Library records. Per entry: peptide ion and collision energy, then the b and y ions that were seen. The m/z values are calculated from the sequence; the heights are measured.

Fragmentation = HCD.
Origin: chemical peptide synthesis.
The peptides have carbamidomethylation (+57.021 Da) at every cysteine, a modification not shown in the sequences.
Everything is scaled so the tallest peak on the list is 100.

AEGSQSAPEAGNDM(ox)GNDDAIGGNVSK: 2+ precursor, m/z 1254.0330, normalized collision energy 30
201.087	6	b2
234.145	25	y2
258.108	7	b3
333.213	6	y3
473.199	7	b5
504.278	19	y5
560.231	15	b6
561.299	100	y6
631.268	25	b7
674.383	23	y7
745.420	20	y8
860.447	8	y9
938.903	55	y19++
975.474	7	y10
1146.539	18	y12
1293.574	15	y13
1876.798	10	y19

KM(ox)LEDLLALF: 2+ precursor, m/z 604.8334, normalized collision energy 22
166.086	16	y1
276.138	1	b2
279.170	28	y2
350.207	4	y3
373.691	1	b6++
389.222	1	b3
430.233	17	b7++
463.292	1	y4
465.752	56	b8++
518.264	1	b4
522.294	20	b9++
576.376	1	y5
633.291	1	b5
746.375	7	b6
859.459	19	b7
930.496	100	b8
1043.581	19	b9

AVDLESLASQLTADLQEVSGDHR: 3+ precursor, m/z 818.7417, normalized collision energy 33
171.113	5	b2
175.119	19	y1
286.140	14	b3
312.178	100	y2
399.224	3	b4
484.226	20	y4
528.266	2	b5
571.258	51	y5
578.273	2	y10++
613.792	5	y11++
670.327	34	y6
728.383	2	b7
799.369	33	y7
927.428	32	y8
1028.501	4	y19++
1040.512	24	y9
1142.556	9	y21++
1155.539	30	y10
1226.576	39	y11

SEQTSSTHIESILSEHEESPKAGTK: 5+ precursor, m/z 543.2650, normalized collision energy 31
147.113	15	y1
201.127	7	y6+++
217.082	100	b2
248.160	4	y2
301.187	4	y6++
305.182	7	y3
344.703	10	y7++
345.140	15	b3
361.852	13	y10+++
376.219	14	y4
404.867	3	y11+++
409.224	3	y8++
433.877	16	y12+++
446.188	7	b4
471.572	25	y13+++
473.746	7	y9++
509.267	6	y14+++
538.277	13	y15+++
542.275	50	y10++
601.367	13	y6
606.796	16	y11++
618.986	4	y17+++
650.312	91	y12++
650.804	55	b12++
664.673	29	y18+++
688.399	10	y7
698.355	26	y19+++
706.854	78	y13++
707.346	56	b13++
727.366	43	y20+++
756.377	77	y21+++
763.396	14	y14++
790.059	21	y22+++
806.912	35	y15++
817.441	15	y8
871.434	30	y16++
927.976	18	y17++
946.484	14	y9
996.505	4	y18++
1083.543	4	y10

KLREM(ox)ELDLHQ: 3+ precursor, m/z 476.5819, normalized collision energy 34
147.076	100	y1
242.186	2	b2
284.135	46	y2
397.219	33	y3
398.287	2	b3
402.208	7	b6++
458.750	5	b7++
512.246	18	y4
516.263	41	b8++
527.330	4	b4
572.805	11	b9++
593.780	11	y9++
625.330	9	y5
641.335	10	b10++
650.322	41	y10++
754.373	4	y6
803.408	3	b6
1031.519	13	b8
1144.603	8	b9

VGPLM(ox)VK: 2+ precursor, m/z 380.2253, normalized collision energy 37
147.113	80	y1
157.097	45	b2
246.181	47	y2
254.150	15	b3
302.180	65	y5++
393.217	78	y3
506.301	100	y4
603.353	22	y5
660.375	48	y6

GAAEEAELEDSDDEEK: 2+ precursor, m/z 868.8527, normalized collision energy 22
147.113	13	y1
329.146	26	b4
458.188	43	b5
529.225	36	b6
635.252	12	y5
658.268	70	b7
722.284	30	y6
769.305	13	y13++
771.352	63	b8
804.823	17	y14++
837.311	98	y7
900.395	35	b9
966.353	100	y8
1079.438	85	y9

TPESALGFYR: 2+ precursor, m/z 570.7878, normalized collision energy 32
175.119	16	y1
199.108	53	b2
328.150	15	b3
338.182	8	y2
415.182	8	b4
485.251	10	y3
486.219	7	b5
520.264	82	y9++
542.272	75	y4
599.304	4	b6
655.356	53	y5
726.393	38	y6
813.425	100	y7
942.468	65	y8
1039.521	10	y9

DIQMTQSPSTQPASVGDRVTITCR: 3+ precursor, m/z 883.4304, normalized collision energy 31
175.119	4	y1
229.118	17	b2
357.177	43	b3
453.253	3	y7++
488.217	6	b4
539.277	3	y9++
589.265	6	b5
632.327	2	y11++
716.372	22	y13++
749.397	2	y6
780.402	4	y14++
804.356	4	b7
830.925	5	y15++
874.441	8	y16++
905.499	6	y7
922.968	100	y17++
966.484	68	y18++
1030.513	30	y19++
1050.505	2	b20++
1081.037	43	y20++
1146.557	27	y21++

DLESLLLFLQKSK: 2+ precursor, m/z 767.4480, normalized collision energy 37
147.113	12	y1
229.118	100	b2
234.145	26	y2
358.161	37	b3
362.240	41	y3
445.193	25	b4
490.298	28	y4
558.277	15	b5
588.871	6	y10++
603.382	32	y5
671.361	9	b6
750.451	63	y6
863.535	61	y7
976.619	44	y8
1089.703	12	y9
1176.735	26	y10
1305.778	14	y11